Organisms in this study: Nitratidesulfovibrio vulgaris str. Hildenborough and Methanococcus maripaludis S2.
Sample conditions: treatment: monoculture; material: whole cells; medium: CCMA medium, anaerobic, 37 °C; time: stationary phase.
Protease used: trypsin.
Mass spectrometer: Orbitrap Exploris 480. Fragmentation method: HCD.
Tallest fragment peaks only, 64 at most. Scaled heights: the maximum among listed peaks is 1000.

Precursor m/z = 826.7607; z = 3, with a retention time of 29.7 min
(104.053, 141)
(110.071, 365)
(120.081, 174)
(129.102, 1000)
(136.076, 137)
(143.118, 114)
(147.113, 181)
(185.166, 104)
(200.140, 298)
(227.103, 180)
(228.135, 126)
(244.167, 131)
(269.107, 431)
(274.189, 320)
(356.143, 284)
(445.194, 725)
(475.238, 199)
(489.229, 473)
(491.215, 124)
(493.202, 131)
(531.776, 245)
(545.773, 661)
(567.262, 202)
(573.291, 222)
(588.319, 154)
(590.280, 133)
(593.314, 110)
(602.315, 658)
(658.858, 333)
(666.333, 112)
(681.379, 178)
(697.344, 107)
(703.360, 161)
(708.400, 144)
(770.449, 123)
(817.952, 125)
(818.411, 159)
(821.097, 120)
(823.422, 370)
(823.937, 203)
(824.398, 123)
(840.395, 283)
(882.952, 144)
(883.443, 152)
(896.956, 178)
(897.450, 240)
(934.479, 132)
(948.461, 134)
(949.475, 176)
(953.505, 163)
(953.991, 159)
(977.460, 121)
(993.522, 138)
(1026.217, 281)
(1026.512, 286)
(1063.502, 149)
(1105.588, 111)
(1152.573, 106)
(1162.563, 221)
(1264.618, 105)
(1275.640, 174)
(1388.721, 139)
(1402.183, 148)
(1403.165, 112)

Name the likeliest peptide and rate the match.
1) MHSHPLHHLLIVDDFLKPEEA (99%)

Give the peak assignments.
445.19 = y4; 573.29 = y5; 948.46 = y8; 1063.50 = y9; 1162.56 = y10; 1275.64 = y11; 1388.72 = y12; 993.52 = y17^2+; 1105.59 = y19^2+; 269.11 = b2; 356.14 = b3; 493.20 = b4; 840.40 = b7; 977.46 = b8; 489.23 = b8^2+; 545.77 = b9^2+; 602.32 = b10^2+; 658.86 = b11^2+; 708.40 = b12^2+; 823.42 = b14^2+; 896.96 = b15^2+; 953.51 = b16^2+; 593.31 = b10-18^2+; 821.10 = precursor-17^3+; 227.10 = int PE; 491.22 = int DDFL; 104.05 = imm(M); 110.07 = imm(H); 120.08 = imm(F); 897.45 = b15^2+ 13C